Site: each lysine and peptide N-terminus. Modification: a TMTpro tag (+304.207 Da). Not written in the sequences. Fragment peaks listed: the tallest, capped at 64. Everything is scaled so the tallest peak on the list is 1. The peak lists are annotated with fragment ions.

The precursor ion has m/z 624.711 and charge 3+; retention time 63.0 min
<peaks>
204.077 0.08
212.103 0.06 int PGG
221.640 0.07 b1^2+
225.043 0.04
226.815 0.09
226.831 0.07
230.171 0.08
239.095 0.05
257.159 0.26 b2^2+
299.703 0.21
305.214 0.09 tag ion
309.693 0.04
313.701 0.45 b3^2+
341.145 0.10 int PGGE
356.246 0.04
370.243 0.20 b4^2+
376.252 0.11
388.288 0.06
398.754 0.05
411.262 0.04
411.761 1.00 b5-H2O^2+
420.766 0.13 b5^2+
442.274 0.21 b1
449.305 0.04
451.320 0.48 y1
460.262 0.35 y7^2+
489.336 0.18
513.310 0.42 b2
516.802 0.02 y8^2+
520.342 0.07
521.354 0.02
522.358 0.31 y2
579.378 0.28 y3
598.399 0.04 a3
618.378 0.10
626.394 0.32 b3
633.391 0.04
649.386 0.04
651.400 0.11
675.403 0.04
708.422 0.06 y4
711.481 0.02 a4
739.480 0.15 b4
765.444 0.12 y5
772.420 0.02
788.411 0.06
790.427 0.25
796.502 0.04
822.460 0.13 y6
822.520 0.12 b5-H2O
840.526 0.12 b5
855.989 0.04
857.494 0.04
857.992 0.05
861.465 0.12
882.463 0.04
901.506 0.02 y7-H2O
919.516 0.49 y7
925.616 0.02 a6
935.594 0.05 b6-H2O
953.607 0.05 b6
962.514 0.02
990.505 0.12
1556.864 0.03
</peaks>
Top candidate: HALLTLPGGEGAK [99%]
Modifications: only the fixed ones; Molecular formula: C72[13C]14H144N18[15N]4O23; Intensity explained: 72%; Bonds covered: 12 of 12; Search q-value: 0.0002; Measured neutral mass: 1871.111 Da

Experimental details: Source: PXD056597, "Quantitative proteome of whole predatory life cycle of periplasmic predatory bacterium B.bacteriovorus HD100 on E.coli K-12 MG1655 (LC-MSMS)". The sample derives from Bdellovibrio bacteriovorus HD100. Experimental condition: strain: HD100 and K-12 MG1655; material: cell pellet; genotype: wild type; medium: Ca/HEPES buffer. The enzyme used for digestion was trypsin. Run on Orbitrap Fusion Lumos.